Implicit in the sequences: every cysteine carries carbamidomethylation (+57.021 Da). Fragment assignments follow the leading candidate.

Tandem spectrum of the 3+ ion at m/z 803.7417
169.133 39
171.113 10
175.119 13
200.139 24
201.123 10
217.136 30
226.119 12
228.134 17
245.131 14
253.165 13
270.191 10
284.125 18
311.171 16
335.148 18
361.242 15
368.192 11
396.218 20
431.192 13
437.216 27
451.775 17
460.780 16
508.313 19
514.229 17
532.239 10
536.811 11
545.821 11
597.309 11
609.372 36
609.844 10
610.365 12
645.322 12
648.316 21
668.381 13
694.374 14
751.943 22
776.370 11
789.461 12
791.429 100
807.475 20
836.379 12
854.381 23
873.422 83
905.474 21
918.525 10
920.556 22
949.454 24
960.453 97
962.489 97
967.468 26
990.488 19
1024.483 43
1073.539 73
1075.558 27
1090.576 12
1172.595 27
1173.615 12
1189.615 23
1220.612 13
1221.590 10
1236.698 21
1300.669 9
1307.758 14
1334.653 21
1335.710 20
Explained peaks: 361.24 is y3, 508.31 is y4, 694.37 is y6, 791.43 is y7, 396.22 is y7(2+), 905.47 is y8, 962.49 is y9, 1075.56 is y10, 1189.62 is y11, 245.13 is b2, 854.38 is b7, 967.47 is b8, 1024.48 is b9, 1220.61 is b11, 1334.65 is b12, 1172.60 is y11-17, 836.38 is b7-18, 949.45 is b8-18, 217.14 is a2, 284.13 is PGE internal, 311.17 is PVN internal, 368.19 is GPVN internal, 431.19 is PGEF internal, 532.24 is PGEFT internal, 645.32 is PGEFTI internal
Possible peptides:
1. LMNQEHTIGPVNIGNPGEFTIK (0.90)
PTMs: none; Formula: C106H169N29O33S; Calculated mass: 2408.2158 Da; Share of listed intensity explained: 44%; Precursor neutral mass: 2408.203 Da; Stretches of unproven order: L1-M2, N3-T7, P10-V11, G17-E18, T20-K22

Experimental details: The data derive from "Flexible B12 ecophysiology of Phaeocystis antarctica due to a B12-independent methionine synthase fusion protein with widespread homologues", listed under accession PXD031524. Biological source: Phaeocystis antarctica. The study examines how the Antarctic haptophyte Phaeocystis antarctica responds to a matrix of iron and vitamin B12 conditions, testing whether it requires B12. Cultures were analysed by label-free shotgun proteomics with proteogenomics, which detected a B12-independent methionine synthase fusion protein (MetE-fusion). Proteins were proteolysed with trypsin. The mass spectrometer was Q Exactive.